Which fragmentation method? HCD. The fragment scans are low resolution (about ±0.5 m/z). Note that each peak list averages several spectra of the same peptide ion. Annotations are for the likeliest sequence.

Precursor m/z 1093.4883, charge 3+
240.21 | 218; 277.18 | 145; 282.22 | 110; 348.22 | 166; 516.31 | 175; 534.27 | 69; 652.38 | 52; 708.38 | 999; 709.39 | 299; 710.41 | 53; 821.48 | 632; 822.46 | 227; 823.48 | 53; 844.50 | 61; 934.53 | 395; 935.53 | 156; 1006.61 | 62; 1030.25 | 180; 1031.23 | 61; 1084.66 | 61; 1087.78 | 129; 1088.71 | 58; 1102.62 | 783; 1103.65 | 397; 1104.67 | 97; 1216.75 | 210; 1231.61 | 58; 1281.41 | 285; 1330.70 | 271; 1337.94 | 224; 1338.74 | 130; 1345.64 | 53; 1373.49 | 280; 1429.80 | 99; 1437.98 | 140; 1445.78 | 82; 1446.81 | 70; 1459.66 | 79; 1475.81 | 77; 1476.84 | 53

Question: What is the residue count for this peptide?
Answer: 30 residues in total.

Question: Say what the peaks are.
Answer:
240.21  b3-H2O
516.31  b5-H2O
534.27  b5
708.38  y6
709.39  y6 13C
821.48  y7
822.46  y7 13C
934.53  y8
935.53  y8 13C
1030.25  y19(2+)
1084.66  y10-H2O
1102.62  y10
1103.65  y10 13C
1216.75  y11 or y22(2+)
1281.41  y23(2+)
1330.70  y13
1337.94  y24(2+)
1373.49  y25(2+)
1437.98  y26(2+)
1445.78  y14
1446.81  y14 13C
1475.81  b13
1476.84  b13 13C

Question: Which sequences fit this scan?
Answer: ASVFEAIEEEDRVENDDGGNPALLGSC[Carbamidomethyl]NDR (confidence 99%)

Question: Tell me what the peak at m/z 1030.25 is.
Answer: That's y19(2+) at m/z 1030.25, in other words the last 19 residues (RVENDDGGNPALLGSCNDR), charge 2+.

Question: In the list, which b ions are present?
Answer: b5 and b13.